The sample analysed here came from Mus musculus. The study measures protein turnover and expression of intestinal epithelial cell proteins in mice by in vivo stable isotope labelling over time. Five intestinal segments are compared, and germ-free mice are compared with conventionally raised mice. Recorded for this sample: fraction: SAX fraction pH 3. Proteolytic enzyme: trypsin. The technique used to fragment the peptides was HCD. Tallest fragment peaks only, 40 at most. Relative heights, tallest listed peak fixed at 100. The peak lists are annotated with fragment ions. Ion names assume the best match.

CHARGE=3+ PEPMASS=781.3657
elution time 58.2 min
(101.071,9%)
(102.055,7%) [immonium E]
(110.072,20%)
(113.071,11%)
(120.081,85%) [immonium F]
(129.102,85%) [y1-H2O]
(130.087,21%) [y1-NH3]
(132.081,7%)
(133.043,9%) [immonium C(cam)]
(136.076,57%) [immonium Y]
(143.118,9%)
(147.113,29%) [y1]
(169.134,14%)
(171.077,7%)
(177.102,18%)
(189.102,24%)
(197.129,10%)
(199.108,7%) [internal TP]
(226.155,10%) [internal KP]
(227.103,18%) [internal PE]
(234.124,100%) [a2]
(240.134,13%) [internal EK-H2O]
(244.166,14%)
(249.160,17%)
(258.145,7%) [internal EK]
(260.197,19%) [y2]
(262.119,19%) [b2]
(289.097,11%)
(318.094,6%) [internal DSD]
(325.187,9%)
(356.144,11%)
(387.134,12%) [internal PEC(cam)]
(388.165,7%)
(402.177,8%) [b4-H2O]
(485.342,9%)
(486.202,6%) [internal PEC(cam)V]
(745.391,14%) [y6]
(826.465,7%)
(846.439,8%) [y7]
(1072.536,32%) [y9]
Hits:
#1 (cam)-GFTGIDSDYEKPETPEC(cam)VLK - 0.40